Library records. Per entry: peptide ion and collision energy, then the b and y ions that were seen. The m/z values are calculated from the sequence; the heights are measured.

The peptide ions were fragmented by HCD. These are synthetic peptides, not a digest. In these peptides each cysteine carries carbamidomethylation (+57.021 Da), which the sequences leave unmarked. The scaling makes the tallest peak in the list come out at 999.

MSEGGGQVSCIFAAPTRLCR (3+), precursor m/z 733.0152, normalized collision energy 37
175.119 253 y1
219.080 196 b2
335.150 53 y2
348.122 26 b3
401.721 63 y6++
437.240 94 y7++
448.234 76 y3
462.165 17 b5
472.758 87 y8++
546.293 221 y9++
602.835 155 y10++
604.335 14 y4
682.850 234 y11++
726.366 999 y12++
775.900 566 y13++
802.435 93 y6
839.929 138 y14++
868.440 267 y15++
873.472 50 y7
896.951 272 y16++
925.462 871 y17++
944.509 81 y8
989.983 254 y18++
1033.499 311 y19++
1091.578 59 y9
1204.662 16 y10
1451.725 29 y12

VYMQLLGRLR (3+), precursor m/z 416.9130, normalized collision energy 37
175.119 835 y1
263.139 100 b2
288.203 424 y2
364.250 107 y6++
428.280 392 y7++
493.800 999 y8++
501.326 163 y4
575.332 544 y9++
614.410 226 y5
727.494 153 y6
855.552 102 y7
986.593 45 y8

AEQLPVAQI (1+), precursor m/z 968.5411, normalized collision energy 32
201.087 133 b2
260.160 108 y2
329.146 906 b3
331.198 192 y3
430.266 26 y4
442.230 229 b4
527.319 999 y5
539.282 93 b5
638.351 80 b6
640.403 97 y6
709.388 95 b7
837.446 48 b8